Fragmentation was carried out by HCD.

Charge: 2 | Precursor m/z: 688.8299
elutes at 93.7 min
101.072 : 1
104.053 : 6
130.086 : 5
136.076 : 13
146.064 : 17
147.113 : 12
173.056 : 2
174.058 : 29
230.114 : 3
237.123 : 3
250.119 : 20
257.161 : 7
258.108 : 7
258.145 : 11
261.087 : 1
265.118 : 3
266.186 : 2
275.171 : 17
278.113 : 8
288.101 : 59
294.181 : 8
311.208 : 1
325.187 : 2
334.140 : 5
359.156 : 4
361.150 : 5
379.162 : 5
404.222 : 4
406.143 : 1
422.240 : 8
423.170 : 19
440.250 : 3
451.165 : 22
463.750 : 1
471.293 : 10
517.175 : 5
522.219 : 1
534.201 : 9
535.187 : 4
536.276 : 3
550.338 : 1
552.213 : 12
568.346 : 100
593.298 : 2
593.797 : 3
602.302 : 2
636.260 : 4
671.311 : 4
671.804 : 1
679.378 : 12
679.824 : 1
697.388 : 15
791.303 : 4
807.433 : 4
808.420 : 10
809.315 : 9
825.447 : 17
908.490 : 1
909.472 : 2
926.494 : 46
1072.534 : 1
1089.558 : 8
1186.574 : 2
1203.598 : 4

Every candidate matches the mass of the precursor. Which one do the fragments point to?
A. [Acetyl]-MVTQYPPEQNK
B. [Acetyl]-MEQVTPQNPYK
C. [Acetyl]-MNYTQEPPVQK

C. b and y ions matched in the spectrum: 4 for A, 4 for B and 16 for C.

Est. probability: 99%
Interpreted peaks:
mz,ion
568.346,y5
288.101,b2
926.494,y8
174.058,b1
451.165,b3
250.119,int NY-CO
423.170,a3
825.447,y7
275.171,y2
146.064,a1
697.388,y6
136.076,imm. Y
552.213,b4
147.113,y1
679.378,y6-H2O
258.145,y2-NH3
808.420,y7-NH3
471.293,y4
809.315,b6
534.201,b4-H2O
294.181,int PPV
1089.558,y9
278.113,int NY
422.240,int PPVQ
257.161,y2-H2O
258.108,int QE
104.053,imm. M
130.086,y1-NH3
361.150,int NYT-H2O
379.162,int NYT
535.187,b4-NH3
359.156,int TQE
404.222,y7-H2O(2+)
1203.598,y10
791.303,b6-H2O
807.433,y7-H2O
237.123,int YT-CO
230.114,int TQ
265.118,int YT
536.276,y9-H2O(2+)
909.472,y8-NH3
593.298,y10-H2O(2+)
325.187,int PVQ
602.302,y10(2+)
1186.574,y10-NH3
101.072,imm. Q
522.219,int YTQE
463.750,y8(2+)
908.490,y8-H2O
679.824,prec-H2O(2+)
1072.534,y9-NH3